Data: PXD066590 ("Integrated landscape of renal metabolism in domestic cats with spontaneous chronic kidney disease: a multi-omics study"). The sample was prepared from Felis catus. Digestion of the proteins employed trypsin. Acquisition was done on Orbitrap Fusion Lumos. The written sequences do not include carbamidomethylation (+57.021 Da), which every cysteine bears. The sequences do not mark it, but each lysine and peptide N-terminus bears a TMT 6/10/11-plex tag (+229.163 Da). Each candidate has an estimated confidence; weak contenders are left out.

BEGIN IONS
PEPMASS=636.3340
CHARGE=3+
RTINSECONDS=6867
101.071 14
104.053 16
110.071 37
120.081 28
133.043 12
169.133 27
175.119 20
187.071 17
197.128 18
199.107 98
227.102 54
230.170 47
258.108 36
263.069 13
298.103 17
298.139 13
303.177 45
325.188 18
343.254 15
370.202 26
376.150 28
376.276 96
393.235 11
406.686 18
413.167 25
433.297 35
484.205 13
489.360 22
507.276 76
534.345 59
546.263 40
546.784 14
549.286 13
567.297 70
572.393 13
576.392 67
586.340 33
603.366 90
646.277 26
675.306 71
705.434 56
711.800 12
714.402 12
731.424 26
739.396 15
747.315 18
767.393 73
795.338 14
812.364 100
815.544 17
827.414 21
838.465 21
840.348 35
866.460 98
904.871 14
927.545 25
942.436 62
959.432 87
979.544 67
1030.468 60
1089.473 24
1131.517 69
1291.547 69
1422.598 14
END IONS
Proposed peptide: SYSPYDM(ox)LESIK
Confidence in the match: 98%
Molecular formula: C80[13C]8H137N15[15N]2O27S | Theoretical neutral mass: 1905.9800 Da | Mass error: +0.1 ppm | Backbone bonds with an ion: 8 of 11 | Protein: Annexin (ANXA2, A0ABI8A2I2) | Location: 262-273 | Protein's organism: Felis catus | Measured neutral mass: 1905.980 Da | Order not shown by the fragments: S1-S3, P4-Y5
Peak annotations:
Imm-M 104.053
cleaved tag 230.170
y1 376.276
y2 489.360
b3-18 549.286
b3 567.297
y3 576.392
y4 705.434
b5 827.414
b6 942.436
b7 1089.473